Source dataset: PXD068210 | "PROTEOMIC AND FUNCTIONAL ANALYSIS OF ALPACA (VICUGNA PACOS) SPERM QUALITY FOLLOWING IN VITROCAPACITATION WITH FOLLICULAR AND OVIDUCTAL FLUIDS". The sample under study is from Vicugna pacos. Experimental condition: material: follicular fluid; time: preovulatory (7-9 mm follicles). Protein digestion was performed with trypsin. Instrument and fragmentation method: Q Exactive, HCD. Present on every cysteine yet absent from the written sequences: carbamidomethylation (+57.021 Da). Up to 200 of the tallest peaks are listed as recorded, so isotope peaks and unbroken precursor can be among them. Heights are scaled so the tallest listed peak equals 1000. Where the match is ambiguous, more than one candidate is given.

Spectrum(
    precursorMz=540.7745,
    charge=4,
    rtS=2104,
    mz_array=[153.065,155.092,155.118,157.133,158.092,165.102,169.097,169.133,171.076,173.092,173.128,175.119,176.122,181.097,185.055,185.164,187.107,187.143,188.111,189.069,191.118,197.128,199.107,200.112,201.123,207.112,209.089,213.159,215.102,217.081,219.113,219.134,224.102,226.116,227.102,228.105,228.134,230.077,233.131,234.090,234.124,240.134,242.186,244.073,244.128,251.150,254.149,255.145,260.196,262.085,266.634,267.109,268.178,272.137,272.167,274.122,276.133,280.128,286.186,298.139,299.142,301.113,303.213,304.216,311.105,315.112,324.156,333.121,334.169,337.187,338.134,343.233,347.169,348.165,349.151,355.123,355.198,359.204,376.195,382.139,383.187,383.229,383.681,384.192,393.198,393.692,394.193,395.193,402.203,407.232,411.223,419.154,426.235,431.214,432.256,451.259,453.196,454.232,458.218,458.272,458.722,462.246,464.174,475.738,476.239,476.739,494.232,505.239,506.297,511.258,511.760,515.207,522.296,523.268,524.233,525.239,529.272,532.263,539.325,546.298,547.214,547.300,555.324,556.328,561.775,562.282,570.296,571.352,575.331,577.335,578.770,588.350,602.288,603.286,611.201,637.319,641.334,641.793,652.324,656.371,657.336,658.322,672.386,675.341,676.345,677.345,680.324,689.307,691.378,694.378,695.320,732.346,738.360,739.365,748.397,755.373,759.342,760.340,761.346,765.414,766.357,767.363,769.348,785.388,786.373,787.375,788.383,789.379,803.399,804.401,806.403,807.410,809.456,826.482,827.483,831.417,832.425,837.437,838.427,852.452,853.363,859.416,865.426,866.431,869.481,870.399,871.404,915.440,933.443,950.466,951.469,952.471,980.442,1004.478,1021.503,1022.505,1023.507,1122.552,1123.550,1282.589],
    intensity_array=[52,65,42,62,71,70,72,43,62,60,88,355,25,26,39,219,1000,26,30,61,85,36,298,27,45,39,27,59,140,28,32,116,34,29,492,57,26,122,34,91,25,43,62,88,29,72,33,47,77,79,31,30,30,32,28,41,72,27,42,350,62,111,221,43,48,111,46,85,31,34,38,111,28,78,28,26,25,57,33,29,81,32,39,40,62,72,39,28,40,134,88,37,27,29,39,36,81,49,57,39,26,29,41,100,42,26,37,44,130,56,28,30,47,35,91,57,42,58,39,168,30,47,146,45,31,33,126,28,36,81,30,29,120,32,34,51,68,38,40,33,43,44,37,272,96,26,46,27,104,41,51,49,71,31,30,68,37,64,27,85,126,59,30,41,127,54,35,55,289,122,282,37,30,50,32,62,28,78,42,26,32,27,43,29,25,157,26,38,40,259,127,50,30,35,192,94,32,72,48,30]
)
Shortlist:
1. LKPEPEALCTAFQENEKR	high, 99%
Modified residues: only the fixed ones
Formula: C93H150N26O31S
Calculated mass: 2159.0681 Da
Organism: Vicugna pacos
Order not shown by the fragments: L1-K2, P3-E6
Ion assignments: y1-NH3 (158.092) | y1 (175.119) | y1 13C (176.122) | b2 (242.186) | int(PEA-H2O) (280.128) | y2-NH3 (286.186) | int(PEA) (298.139) | int(PEA) 13C (299.142) | y2 (303.213) | y2 13C (304.216) | int(CTA-H2O) (315.112) | int(PEP) (324.156) | int(CTA) (333.121) | int(KPE-H2O) (337.187) | int(AFQ) (347.169) | int(KPE) (355.198) | y6-H2O 2+ (393.198) | y6-NH3 2+ (393.692) | y6-NH3 2+ 13C (394.193) | y6 2+ (402.203) | int(PEAL) (411.223) | y3 (432.256) | b4-NH3 (451.259) | int(PEPE) (453.196) | y7 2+ (475.738) | y7 2+ 13C (476.239) | y7 2+ 13C2 (476.739) | y8 2+ (511.258) | y8 2+ 13C (511.760) | int(PEPEA) (524.233) | int(PEPEA) 13C (525.239) | y4-NH3 (529.272) | y4 (546.298) | y4 13C (547.300) | y9 2+ (561.775) | y9 2+ 13C (562.282) | b10 2+ (570.296) | int(PEPEAL) (637.319) | y10 2+ (641.793) | y5-H2O (657.336) | y5 (675.341) | y5 13C (676.345) | y5 13C2 (677.345) | b6 (694.378) | b7 (765.414) | y6-H2O (785.388) | y6-NH3 (786.373) | y6-NH3 13C (787.375) | y6-NH3 13C2 (788.383) | y6 (803.399) | y6 13C (804.401) | y7-NH3 (933.443) | y7 (950.466) | y7 13C (951.469) | y7 13C2 (952.471) | y8-NH3 (1004.478) | y8 (1021.503) | y8 13C (1022.505) | y8 13C2 (1023.507) | y9 (1122.552) | y9 13C (1123.550) | y10 (1282.589)